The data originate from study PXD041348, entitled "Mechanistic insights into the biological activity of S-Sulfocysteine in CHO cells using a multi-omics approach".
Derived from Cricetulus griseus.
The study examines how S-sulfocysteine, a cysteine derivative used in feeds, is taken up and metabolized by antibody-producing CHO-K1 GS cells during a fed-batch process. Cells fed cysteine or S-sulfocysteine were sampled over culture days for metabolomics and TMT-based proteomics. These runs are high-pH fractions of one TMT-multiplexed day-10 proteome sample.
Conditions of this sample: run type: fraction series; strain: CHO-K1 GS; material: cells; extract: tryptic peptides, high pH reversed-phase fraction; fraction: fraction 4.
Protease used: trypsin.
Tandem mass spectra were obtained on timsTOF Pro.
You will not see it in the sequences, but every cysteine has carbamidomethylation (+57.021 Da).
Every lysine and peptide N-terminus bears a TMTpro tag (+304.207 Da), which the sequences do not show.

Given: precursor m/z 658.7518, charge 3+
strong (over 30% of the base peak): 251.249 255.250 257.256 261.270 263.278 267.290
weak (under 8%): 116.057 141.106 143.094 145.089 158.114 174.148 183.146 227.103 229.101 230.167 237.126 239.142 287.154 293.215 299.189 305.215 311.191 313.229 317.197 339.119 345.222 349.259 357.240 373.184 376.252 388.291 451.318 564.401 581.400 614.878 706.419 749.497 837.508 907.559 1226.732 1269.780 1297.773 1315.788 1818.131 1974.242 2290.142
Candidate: KINFDALLK, 90%
Mods: only the fixed ones
Elemental formula: C74[13C]21H159N15[15N]6O22
Calculated mass: 1973.2495 Da
Bonds covered: 4 of 8
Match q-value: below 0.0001
Protein match: Bax inhibitor 1 (Tmbim6, G3IFT0)
Organism: Cricetulus griseus
Precursor neutral mass: 1973.234 Da
Residues whose order the peaks leave open: K1-D5
Ion assignments: 305.215 -> tag ion | 451.318 -> y(1) | 564.401 -> y(2) | 1226.732 -> b(5) | 1269.780 -> a(6) | 1297.773 -> b(6)